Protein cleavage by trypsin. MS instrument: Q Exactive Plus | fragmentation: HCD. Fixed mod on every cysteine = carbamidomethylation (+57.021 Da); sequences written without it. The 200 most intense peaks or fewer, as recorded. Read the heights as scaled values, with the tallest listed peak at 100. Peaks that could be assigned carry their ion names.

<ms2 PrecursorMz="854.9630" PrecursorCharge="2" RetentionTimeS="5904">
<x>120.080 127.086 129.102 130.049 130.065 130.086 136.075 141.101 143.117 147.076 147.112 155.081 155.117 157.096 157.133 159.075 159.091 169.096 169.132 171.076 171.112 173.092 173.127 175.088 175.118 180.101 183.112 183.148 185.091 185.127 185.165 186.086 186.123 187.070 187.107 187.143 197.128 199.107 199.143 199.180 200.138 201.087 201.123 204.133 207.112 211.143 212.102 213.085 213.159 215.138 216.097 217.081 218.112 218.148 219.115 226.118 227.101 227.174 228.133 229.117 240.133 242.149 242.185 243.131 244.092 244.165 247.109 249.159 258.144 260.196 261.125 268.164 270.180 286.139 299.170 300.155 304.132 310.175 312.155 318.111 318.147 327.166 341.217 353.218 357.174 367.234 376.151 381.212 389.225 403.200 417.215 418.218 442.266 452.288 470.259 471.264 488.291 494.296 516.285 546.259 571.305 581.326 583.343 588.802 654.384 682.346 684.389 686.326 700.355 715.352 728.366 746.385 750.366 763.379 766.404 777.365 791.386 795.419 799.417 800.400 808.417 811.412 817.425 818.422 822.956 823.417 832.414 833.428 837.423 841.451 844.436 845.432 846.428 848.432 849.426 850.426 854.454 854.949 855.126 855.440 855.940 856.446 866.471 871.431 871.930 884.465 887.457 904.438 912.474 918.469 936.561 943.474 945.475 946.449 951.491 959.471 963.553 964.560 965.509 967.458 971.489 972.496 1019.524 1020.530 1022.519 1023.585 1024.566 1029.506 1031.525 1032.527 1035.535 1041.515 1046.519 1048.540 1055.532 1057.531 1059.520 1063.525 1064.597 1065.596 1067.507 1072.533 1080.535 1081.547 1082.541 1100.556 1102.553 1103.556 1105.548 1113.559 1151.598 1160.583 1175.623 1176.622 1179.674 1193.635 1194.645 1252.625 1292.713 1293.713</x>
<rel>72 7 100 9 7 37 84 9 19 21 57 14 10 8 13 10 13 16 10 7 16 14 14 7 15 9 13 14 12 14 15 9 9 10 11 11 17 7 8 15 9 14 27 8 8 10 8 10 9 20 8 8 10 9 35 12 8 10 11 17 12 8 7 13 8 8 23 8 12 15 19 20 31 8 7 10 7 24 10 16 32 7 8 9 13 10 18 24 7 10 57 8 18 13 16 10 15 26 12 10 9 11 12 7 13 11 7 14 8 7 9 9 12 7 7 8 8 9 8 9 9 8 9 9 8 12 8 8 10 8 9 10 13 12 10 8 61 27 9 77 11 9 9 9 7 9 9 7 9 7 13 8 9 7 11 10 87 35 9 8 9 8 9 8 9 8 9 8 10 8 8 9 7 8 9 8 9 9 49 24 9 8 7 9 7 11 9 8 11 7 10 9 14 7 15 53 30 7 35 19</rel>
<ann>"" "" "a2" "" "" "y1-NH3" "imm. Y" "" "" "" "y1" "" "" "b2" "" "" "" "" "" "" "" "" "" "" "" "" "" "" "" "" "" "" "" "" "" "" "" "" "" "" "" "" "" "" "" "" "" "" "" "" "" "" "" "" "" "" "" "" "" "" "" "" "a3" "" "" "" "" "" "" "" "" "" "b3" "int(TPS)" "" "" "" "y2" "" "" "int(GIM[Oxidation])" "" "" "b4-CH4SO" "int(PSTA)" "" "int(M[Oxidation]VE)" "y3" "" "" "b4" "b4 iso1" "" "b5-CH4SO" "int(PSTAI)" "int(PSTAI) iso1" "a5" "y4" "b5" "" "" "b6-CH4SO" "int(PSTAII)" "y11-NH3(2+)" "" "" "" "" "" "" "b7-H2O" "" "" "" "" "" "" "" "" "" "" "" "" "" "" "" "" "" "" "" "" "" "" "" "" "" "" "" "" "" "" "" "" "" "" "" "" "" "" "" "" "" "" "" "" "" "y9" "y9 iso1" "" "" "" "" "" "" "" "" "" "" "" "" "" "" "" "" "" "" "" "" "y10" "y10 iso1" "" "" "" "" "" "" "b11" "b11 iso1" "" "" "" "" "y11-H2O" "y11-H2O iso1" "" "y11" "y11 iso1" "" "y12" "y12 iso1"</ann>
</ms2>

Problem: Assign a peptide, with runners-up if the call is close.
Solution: VGIM[Oxidation]VETPSTAIIAYK - 0.99

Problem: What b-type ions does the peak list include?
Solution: b2, b3, b4, b5 and b11.